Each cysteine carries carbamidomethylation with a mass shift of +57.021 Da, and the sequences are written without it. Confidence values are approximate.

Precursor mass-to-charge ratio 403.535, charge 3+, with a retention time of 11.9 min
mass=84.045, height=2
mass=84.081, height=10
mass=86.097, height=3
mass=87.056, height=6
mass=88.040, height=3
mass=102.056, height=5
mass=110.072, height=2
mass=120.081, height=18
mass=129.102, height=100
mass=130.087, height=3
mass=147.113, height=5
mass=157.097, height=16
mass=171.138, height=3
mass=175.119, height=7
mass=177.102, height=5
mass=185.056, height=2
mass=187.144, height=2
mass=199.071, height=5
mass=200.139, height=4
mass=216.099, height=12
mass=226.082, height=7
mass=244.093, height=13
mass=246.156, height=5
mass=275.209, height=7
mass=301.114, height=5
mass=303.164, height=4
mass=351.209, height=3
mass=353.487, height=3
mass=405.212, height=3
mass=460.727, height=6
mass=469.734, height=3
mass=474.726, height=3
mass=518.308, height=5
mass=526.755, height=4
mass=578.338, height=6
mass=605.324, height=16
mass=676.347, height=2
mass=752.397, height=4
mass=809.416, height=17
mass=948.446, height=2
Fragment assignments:
  84.045 imm(E-18)
  84.081 imm(K-17)
  87.056 imm(N)
  102.056 imm(E)
  120.081 imm(F)
  129.102 a2
  130.087 y1-17
  147.113 y1
  157.097 b2
  216.099 internal NE-28
  226.082 internal NE-18
  244.093 internal NE
  275.209 y2
  301.114 internal NEG
  303.164 y6^2
  405.212 y8^2
  460.727 y9-18^2
  469.734 y9^2
  526.755 y10^2
  605.324 y6
  752.397 y7
  809.416 y8
Top hit: GVNEGFSGGEKK
Match confidence: 99%
Other candidates: -
Modified residues: none; Calculated mass: 1207.5833 Da; Matched intensity: 80%; Backbone bonds with an ion: 7 of 11; From protein: Transport protein associated with Fe-S cluster assembly ATP-binding component (sufC, Q0RH32); Position in protein: 140-151; Precursor neutral mass: 1207.583 Da; Order not shown by the fragments: G1-V2, S7-E10

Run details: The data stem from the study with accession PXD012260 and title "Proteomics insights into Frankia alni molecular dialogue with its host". The sample was obtained from Frankia alni ACN14a. Proteins briefly run into SDS-PAGE, excised as a single band, trypsin-digested; peptides analysed by nanoLC-MS/MS on a Q Exactive HF. Experimental condition: strain: ACN14a. The peptides result from digestion with trypsin.